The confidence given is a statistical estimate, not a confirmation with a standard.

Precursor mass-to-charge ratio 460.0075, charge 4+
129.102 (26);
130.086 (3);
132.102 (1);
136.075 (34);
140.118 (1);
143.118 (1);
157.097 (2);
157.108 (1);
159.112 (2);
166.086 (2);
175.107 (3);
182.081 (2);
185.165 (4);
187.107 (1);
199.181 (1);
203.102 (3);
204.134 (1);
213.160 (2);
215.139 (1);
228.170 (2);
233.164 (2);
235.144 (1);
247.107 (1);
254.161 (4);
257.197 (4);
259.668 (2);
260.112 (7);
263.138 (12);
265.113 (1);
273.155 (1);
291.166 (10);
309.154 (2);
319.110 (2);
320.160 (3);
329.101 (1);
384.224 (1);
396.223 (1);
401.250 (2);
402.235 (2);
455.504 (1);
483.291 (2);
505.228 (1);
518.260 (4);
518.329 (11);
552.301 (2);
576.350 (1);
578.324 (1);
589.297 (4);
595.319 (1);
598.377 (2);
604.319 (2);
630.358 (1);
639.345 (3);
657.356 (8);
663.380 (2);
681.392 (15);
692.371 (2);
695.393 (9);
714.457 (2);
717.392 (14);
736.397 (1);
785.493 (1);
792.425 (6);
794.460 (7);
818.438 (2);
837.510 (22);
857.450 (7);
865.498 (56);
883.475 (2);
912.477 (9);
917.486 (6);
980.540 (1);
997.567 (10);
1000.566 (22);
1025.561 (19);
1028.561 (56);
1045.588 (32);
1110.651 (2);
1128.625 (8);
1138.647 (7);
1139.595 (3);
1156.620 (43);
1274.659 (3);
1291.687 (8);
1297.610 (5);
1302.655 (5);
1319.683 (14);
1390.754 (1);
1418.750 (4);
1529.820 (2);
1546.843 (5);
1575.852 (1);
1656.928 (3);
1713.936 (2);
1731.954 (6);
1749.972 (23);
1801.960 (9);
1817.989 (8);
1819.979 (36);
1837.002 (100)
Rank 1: RPGLRDVAYQYVKKGS [0.99]
Modifications: none
Precursor error: +0.2 ppm
Matched intensity: 58%
Backbone bonds with an ion: 10 of 15
Source protein: Single-stranded DNA-binding protein, mitochondrial (SSBP1, Q04837)
Location: 91-106
Identified fragments: 1837.002 = precursor; 1028.561 = b(9); 865.498 = b(8); 1156.620 = b(10); 136.075 = imm(Y); 1000.566 = a(9); 681.392 = y(6); 1319.683 = b(11); 263.138 = int YV; 518.329 = y(5); 291.166 = y(3); 695.393 = b(6); 1128.625 = a(10); 1291.687 = a(11); 794.460 = b(7); 1731.954 = b(15); 792.425 = y(14)++; 1546.843 = b(13); 1302.655 = b(11)-NH3; 257.197 = int KK; 254.161 = b(2); 1418.750 = b(12); 1656.928 = b(14)-H2O; 1139.595 = b(10)-NH3; 228.170 = int VK; 1529.820 = b(13)-NH3; 402.235 = y(4)-NH3; 663.380 = y(6)-H2O; 259.668 = y(5)++; 401.250 = y(4)-H2O; 1390.754 = a(12); 235.144 = int YV-CO; 273.155 = y(3)-H2O; 455.504 = precursor-H2O++++; 396.223 = y(7)-H2O++

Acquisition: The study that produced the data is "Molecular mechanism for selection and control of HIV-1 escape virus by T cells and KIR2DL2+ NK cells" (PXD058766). The study's record names Homo sapiens and Human immunodeficiency virus 1. Recorded for this sample: strain: CD4.221-C*12:02; material: B lymphoblastoid cells; treatment: HIV-1 NL4-3 infection; genotype: virus wild type; time: 3 days post infection; extract: HLA class I peptides (W6/32 immunoprecipitation); fraction: odd fraction pool. Protease treatment was omitted before the peptides were measured. Source instrument: Q Exactive HF.